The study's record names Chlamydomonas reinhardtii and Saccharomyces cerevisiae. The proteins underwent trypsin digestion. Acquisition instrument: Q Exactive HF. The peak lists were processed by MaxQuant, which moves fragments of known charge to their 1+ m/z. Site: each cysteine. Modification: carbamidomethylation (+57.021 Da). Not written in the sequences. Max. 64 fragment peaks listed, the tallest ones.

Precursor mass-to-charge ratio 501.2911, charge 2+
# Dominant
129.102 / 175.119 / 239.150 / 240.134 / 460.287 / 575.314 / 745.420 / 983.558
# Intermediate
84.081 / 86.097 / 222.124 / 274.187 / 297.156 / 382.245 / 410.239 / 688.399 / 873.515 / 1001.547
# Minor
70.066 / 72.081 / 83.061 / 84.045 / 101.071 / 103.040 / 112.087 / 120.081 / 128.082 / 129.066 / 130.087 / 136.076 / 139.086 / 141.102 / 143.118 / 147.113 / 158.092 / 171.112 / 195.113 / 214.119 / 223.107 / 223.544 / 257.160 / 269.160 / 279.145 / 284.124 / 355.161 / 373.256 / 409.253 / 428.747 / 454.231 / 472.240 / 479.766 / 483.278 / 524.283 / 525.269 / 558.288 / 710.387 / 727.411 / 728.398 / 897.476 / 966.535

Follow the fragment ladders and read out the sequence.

The precursor at m/z 501.2911, charge 2+, has a neutral mass of 1000.568 Da.

Stepping through the y ions from the C-terminus, beginning from water plus a proton (19.018):
y1 175.119: +156.101 = R
y2 274.187: +99.068 = V
y3 373.256: +99.069 = V
y4 460.287: +87.031 = S
y5 575.314: +115.027 = D
y6 688.399: +113.085 = L/I
y7 745.420: +57.021 = G
y8 873.515: +128.095 = K
How far from the last y ion to MH+? 128.06 = Q

b ladder (N-terminus first), start = proton (1.007):
b2 257.160: +256.153 = a mass that would fit K + Q
b ion 728.398: +471.238 = a gap (residues unknown)
How far from the last b ion to MH+ minus water? 255.17 = a mass that would fit R + V

The matching peptide is QKGIDSVVR; 1000.567 Da is its calculated mass. Telling L from I takes more than these masses.

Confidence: 0.99
Ions assigned:
- imm V, 72.081
- imm Q-NH3, 84.045
- imm K-NH3, 84.081
- imm L/I, 86.097
- a1, 101.071
- imm R-NH3, 112.087
- internal GI-CO, 143.118
- y1-NH3, 158.092
- internal GI, 171.112
- y1, 175.119
- b2-H2O, 239.150
- b2-NH3, 240.134
- b2, 257.160
- y2, 274.187
- b3-NH3, 297.156
- y3, 373.256
- b4-H2O, 409.253
- b4-NH3, 410.239
- y8-NH3 2+, 428.747
- y4, 460.287
- b5-H2O, 524.283
- b5-NH3, 525.269
- y5-NH3, 558.288
- y5, 575.314
- y6, 688.399
- b7-H2O, 710.387
- y7-H2O, 727.411
- b7, 728.398
- y7, 745.420
- y8, 873.515